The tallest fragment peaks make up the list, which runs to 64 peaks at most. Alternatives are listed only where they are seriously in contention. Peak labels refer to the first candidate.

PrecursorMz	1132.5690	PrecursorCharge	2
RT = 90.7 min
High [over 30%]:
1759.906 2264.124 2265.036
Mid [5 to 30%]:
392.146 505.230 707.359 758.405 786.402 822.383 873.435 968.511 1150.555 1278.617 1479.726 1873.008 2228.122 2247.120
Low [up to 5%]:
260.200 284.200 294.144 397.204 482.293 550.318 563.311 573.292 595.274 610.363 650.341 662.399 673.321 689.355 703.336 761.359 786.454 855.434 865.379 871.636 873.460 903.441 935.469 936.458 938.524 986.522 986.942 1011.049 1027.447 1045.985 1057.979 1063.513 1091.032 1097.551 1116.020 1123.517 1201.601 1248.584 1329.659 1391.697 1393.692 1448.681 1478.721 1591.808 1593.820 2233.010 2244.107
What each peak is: 260.200 y2 +LK, 563.311 y5 +SES, 650.341 y6 +S, 707.359 y7 +G, 822.383 y8 +D, 935.469 y9 +L, 1063.513 y11 +GA, 1150.555 y12 +S, 1278.617 y13 +Q, 1391.697 y14 +L, 1478.721 y15 +S, 1591.808 y16 +L, 1759.906 y18 +PA, 1873.008 y19 +L, 392.146 b3 +DEF, 505.230 b4 +L, 673.321 b6 +PA, 786.402 b7 +L, 873.435 b8 +S, 986.522 b9 +L, 1201.601 b11 +QS, 1329.659 b13 +GA, 689.355 y7-H2O, 855.434 b8-H2O, 968.511 b9-H2O, 1097.551 b10-NH3, 758.405 a7, 2264.124 precursor, 482.293 int. PALSL
Best match: DEFLPALSLQSGALDGSSESLK
Chance of being right: 99%
Modifications: none
Molecular formula: C98H158N24O37
Theoretical neutral mass: 2263.1220 Da
Error: +0.7 ppm
Intensity explained: 68%
Order not fixed by the main ion series: D1-F3, P5-A6, G12-A13, S18-S20, L21-K22

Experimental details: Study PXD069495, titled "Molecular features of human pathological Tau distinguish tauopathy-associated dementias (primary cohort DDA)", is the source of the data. Biological source: Homo sapiens. Sample details: material: cerebral cortex; clinical group: chronic traumatic encephalopathy; extract: sarkosyl-insoluble fraction. The digest was prepared with trypsin. MS instrument: timsTOF Pro.